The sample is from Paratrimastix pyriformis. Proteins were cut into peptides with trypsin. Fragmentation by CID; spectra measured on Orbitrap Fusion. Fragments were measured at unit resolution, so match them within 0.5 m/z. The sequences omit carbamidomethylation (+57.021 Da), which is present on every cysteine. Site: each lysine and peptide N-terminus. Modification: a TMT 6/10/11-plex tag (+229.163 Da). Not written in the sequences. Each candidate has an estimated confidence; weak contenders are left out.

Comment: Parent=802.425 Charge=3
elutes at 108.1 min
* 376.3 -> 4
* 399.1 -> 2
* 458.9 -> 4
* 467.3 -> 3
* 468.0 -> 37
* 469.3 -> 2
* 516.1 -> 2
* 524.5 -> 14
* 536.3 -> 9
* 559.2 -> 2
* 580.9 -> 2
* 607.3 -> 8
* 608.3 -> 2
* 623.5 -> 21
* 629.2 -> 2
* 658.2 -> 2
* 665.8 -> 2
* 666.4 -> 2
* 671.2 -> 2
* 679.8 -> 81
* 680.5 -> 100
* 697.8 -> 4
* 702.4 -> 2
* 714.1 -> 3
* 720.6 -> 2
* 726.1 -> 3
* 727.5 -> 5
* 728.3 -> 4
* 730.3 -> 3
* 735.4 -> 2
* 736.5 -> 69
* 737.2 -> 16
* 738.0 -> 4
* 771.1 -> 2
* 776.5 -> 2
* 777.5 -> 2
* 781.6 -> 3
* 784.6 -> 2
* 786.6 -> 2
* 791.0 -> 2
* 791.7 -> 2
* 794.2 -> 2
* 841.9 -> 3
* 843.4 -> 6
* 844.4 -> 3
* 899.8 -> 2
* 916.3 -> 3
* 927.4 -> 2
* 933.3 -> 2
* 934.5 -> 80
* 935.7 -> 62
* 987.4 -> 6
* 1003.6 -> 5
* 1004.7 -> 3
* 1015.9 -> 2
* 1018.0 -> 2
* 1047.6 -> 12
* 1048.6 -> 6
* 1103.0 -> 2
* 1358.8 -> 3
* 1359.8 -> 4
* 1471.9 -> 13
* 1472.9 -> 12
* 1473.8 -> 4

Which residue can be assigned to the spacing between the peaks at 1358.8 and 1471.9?
Subtraction gives 113.1, which matches the residue mass of leucine or isoleucine (L/I) (113.1).

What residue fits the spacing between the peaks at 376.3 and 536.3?
With a residue mass of 160.0, cysteine (C) with carbamidomethylation matches the gap of 160.0.

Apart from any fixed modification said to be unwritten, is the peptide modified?
Nope.

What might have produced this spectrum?
QAETALCQNLLPTEACK (confidence 99%)

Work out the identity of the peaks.
679.8 (b10++); 934.5 (y6+); 736.5 (y4+ or b11++); 468.0 (y6++); 623.5 (b9++); 524.5 (y7++); 1471.9 (b11+); 1472.9 (b11+ M+1); 1047.6 (y7+); 536.3 (y2+); 607.3 (y3+); 843.4 (b6+); 1048.6 (y7+ M+1); 1003.6 (b7+); 727.5 (b11-H2O++); 376.3 (y1+); 730.3 (b5+); 844.4 (b6+ M+1); 1004.7 (b7+ M+1); 1358.8 (b10+); 580.9 (y8++); 608.3 (y3+ M+1)

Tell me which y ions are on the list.
y1, y2, y3, y6, y7 and y8.

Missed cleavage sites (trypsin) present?
None present.

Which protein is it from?
Ribosome production factor 1 (PAPYR_6219, A0ABQ8UI52), residues 793 to 809.